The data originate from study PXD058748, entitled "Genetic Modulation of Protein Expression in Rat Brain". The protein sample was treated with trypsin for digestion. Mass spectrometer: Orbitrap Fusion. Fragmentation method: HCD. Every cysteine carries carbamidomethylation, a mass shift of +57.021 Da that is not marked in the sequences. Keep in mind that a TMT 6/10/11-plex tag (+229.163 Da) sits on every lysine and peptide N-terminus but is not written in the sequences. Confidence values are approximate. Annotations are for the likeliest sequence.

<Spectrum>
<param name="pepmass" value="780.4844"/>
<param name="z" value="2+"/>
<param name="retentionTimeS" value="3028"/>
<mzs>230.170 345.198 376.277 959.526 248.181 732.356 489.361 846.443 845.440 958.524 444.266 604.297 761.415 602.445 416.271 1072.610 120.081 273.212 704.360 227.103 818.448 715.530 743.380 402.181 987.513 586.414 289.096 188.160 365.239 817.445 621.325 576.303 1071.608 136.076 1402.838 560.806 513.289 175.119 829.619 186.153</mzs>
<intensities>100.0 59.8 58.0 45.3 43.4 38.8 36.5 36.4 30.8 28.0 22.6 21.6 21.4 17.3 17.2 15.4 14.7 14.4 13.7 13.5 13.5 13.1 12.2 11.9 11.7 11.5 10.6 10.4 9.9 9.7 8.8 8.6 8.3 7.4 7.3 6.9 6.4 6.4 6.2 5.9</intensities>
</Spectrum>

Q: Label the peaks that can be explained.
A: 376.277 (y(1)), 489.361 (y(2)), 602.445 (y(3)), 715.530 (y(4)), 345.198 (b(1)), 444.266 (b(2)), 604.297 (b(3)), 732.356 (b(4)), 845.440 (b(5)), 958.524 (b(6)), 1071.608 (b(7)), 416.271 (a(2)), 576.303 (a(3)), 704.360 (a(4)), 817.445 (a(5)), 289.096 (int CQ), 402.181 (int CQL), 230.170 (whole tag)

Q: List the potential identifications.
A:
  DVCQLLILK [99%]